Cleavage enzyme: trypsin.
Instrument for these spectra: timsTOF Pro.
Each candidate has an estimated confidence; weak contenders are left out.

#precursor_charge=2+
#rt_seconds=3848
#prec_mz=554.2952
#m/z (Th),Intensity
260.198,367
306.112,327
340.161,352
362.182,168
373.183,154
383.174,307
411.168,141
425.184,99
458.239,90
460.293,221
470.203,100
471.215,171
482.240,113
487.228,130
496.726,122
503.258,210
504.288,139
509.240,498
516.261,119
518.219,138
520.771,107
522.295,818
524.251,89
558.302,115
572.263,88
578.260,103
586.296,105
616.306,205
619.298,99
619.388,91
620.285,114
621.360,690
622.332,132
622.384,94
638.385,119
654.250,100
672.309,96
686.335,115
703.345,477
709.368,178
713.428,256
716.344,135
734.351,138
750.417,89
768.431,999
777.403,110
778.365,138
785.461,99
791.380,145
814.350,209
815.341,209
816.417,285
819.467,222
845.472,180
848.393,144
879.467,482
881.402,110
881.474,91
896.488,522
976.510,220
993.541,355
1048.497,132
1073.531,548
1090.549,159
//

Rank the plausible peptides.
NPQFVFDIK [99%]

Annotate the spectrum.
- 260.198: y2
- 340.161: b3
- 470.203: b4-NH3
- 487.228: b4
- 504.288: y4-H2O
- 509.240: internal FVFD
- 522.295: y4
- 558.302: a5
- 586.296: b5
- 621.360: y5
- 716.344: b6-NH3
- 734.351: internal PQFVFD
- 750.417: y6-H2O
- 768.431: y6
- 848.393: b7
- 879.467: y7-NH3
- 896.488: y7
- 976.510: y8-NH3
- 993.541: y8

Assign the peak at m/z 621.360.
The signal at m/z 621.360 is annotated y5: the last 5 residues (VFDIK), charge 1+.

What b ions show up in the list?
b3, b4, b5 and b7.

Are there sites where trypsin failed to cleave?
No site was missed.